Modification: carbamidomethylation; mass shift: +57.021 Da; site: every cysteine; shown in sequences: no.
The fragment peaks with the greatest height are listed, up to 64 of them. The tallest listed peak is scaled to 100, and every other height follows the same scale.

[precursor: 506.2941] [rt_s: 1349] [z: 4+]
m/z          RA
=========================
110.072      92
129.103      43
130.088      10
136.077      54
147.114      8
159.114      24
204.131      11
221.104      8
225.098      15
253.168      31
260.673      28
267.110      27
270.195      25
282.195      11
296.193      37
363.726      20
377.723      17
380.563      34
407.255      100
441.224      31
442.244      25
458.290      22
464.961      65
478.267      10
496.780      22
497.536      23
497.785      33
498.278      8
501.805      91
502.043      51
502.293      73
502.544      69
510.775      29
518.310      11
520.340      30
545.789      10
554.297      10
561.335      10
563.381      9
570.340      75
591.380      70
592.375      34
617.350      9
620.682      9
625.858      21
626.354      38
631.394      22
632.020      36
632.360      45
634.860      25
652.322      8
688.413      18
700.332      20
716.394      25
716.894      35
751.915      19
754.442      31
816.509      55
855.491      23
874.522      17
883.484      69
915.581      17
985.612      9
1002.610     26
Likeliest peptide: IRHLAYEHSVGKLRQSK
Posterior probability: 0.99
Other candidates: none found
Elemental formula: C89H148N30O24
Theoretical neutral mass: 2021.1283 Da
Precursor mass error: +9.4 ppm
Bonds covered: 12 of 16
Source protein: Perilipin-5 (PLIN5, Q00G26)
Protein positions: 208-224
Peak identities:
| m/z | ion |
|---|---|
| 110.072 | immonium H |
| 129.103 | y1-H2O |
| 130.088 | y1-NH3 |
| 136.077 | immonium Y |
| 147.114 | y1 |
| 204.131 | b3++ |
| 225.098 | internal HS |
| 253.168 | b2-NH3 |
| 260.673 | b4++ |
| 267.110 | internal EH |
| 270.195 | b2 |
| 296.193 | b5++ |
| 377.723 | b6++ |
| 380.563 | y10+++ |
| 407.255 | b3 |
| 442.244 | b7++ |
| 458.290 | y8++ |
| 501.805 | y9++ |
| 502.043 | p-NH3++++ |
| 502.293 | b13+++ |
| 510.775 | b8++ |
| 518.310 | y4 |
| 520.340 | b4 |
| 554.297 | b9++ |
| 561.335 | y10-H2O++ |
| 563.381 | a5 |
| 570.340 | y10++ |
| 591.380 | b5 |
| 625.858 | y11-H2O++ |
| 626.354 | y11-NH3++ |
| 631.394 | y5 |
| 634.860 | y11++ |
| 716.394 | y12++ |
| 716.894 | y12++ isotope |
| 751.915 | y13++ |
| 754.442 | b6 |
| 816.509 | y7 |
| 855.491 | a7 |
| 883.484 | b7 |
| 915.581 | y8 |
| 1002.610 | y9 |

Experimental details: Derived from Homo sapiens. The proteins were cleaved with trypsin. For these spectra the fragmentation method was HCD.